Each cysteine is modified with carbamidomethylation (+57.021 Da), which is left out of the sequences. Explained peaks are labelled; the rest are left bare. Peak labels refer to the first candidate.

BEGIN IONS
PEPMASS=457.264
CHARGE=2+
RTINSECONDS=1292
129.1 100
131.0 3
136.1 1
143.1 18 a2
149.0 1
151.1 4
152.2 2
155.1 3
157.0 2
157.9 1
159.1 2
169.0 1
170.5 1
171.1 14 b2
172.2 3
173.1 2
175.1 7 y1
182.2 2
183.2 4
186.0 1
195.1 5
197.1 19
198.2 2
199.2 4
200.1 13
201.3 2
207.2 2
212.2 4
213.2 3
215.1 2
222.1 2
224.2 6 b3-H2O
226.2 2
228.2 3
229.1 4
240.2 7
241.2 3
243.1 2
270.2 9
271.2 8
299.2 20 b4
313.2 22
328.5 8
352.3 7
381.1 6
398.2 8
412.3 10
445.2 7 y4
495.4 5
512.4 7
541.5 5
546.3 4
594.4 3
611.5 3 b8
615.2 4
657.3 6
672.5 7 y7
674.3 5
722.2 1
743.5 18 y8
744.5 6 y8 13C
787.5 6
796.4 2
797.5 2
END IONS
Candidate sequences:
1. AVAGAVAAQR | 99%
Chemical formula: C38H68N14O12 | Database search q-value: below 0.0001 | From protein: Benzaldehyde dehydrogenase II (MSMEI_4067, I7FGI0) | Position in protein: 50-59 | Protein's organism: Mycolicibacterium smegmatis | Measured neutral mass: 912.513 Da

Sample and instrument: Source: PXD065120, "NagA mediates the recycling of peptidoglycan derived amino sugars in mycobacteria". The biological material was derived from Mycolicibacterium smegmatis. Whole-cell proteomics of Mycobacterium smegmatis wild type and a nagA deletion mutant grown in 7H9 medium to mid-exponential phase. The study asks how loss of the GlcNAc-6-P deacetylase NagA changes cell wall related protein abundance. Digestion of the proteins employed trypsin. Instrument | Orbitrap Fusion. Fragment masses are of low resolution, good to about 0.5 m/z.